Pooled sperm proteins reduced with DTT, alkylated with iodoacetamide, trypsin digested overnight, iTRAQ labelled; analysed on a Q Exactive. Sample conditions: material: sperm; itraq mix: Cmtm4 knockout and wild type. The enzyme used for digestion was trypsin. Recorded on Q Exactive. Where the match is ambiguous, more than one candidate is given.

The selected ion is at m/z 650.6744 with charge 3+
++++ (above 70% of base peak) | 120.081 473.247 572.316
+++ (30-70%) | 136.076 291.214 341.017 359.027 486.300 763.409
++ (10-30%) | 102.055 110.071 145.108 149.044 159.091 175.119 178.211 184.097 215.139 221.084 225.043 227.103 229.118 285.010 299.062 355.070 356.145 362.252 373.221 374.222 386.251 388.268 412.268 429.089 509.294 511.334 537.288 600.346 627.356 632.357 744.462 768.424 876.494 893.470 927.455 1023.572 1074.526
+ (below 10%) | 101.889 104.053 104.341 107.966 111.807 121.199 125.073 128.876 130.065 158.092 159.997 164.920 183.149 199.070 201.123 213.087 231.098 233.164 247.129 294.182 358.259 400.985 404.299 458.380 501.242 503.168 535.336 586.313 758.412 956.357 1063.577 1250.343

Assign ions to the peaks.
175.119 y(1) +R, 486.300 y(4) +PLT, 600.346 y(5) +N, 763.409 y(6) +Y, 876.494 y(7) +L, 473.247 b(3) +[+144.1021]-VND, 572.316 b(4) +V, 927.455 b(7) +PEE, 1074.526 b(8) +F, 158.092 y(1)-NH3, 356.145 int(PEE), 102.055 imm. E, 120.081 imm. F, 136.076 imm. Y, 145.108 intact tag

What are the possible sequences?
[+144.1021]-VNDVPEEFLYNPLTR
Est. probability: 0.99
Other candidates: n/a

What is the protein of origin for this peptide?
SEC24 homolog B, COPII coat complex component (Sec24b, Q80ZX0), residues 615 to 629.

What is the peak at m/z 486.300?
The ion at m/z 486.300 is y(4), corresponding to the last 4 residues (PLTR), charge 1+.